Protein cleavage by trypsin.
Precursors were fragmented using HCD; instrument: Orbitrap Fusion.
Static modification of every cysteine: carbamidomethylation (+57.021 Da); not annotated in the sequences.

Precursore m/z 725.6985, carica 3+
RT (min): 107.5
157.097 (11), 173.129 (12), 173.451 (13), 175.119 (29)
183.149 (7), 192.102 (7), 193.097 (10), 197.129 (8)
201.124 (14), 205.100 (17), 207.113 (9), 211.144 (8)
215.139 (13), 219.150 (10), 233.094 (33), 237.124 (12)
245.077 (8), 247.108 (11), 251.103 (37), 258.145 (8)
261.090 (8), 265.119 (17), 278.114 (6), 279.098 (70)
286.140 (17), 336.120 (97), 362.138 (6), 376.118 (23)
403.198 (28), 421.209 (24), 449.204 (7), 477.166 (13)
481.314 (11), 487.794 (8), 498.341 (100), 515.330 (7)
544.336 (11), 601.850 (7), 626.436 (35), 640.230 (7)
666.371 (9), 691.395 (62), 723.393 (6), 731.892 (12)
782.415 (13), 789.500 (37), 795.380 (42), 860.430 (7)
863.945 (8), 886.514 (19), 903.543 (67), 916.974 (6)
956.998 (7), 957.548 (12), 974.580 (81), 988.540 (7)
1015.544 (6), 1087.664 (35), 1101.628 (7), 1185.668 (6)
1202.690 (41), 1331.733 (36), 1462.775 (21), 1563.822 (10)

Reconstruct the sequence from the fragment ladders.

The precursor's neutral mass is 2174.074 Da, given m/z 725.6985 and charge 3+.

The y ions, taken from the C-terminus, build up from water plus a proton (19.018):
y1 175.119: +156.101 = R
y ion 498.341: +323.222 = residues not identified by this step
y ion 626.436: +128.095 = K
y ion 789.500: +163.064 = Y
y ion 903.543: +114.043 = N
y ion 974.580: +71.037 = A
y ion 1087.664: +113.084 = L/I
y ion 1202.690: +115.026 = D
y ion 1331.733: +129.043 = E
y ion 1462.775: +131.042 = M
y ion 1563.822: +101.047 = T
What is left from the last y ion to MH+: 611.26 = residues not identified by this step

Beginning at a proton (1.007), read the b ions from the N-terminus:
b2 279.098: +278.091 = tentatively D + Y, or F + M, or M + M(+15.99), order unknown
b3 336.120: +57.022 = G
b4 449.204: +113.084 = L/I

b 449.204 plus y 1563.822 differs from the neutral mass plus two protons by 163.06 = Y

What the steps support is {278.091}GLYTMEDLANYK{323.222}R; they leave the rest open. Any L could be I.

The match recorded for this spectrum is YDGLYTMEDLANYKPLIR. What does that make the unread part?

278.091 Da is YD, whose residues add up to 278.090.
323.222 Da is PLI, whose residues add up to 323.221.
The peptide's calculated mass is 2174.072 Da.

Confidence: very strong, 99%
Peak identities: y1 at 175.119 | int(PL-28) at 183.149 | int(TM-28) at 205.100 | int(PL) at 211.144 | int(TM) at 233.094 | int(YT-28) at 237.124 | int(ED) at 245.077 | int(YT-18) at 247.108 | a2 at 251.103 | b2-18 at 261.090 | int(YT) at 265.119 | int(NY) at 278.114 | b2 at 279.098 | int(DGL) at 286.140 | b3 at 336.120 | int(TME) at 362.138 | int(MED) at 376.118 | a4 at 421.209 | b4 at 449.204 | int(TMED) at 477.166 | y4-17 at 481.314 | y8(2+) at 487.794 | y4 at 498.341 | y9(2+) at 544.336 | y10(2+) at 601.850 | y5 at 626.436 | y11(2+) at 666.371 | y12(2+) at 731.892 | y13(2+) at 782.415 | y6 at 789.500 | y14(2+) at 863.945 | y7-17 at 886.514 | y7 at 903.543 | y8-17 at 957.548 | y8 at 974.580 | y9 at 1087.664 | y10-17 at 1185.668 | y10 at 1202.690 | y11 at 1331.733 | y12 at 1462.775 | y13 at 1563.822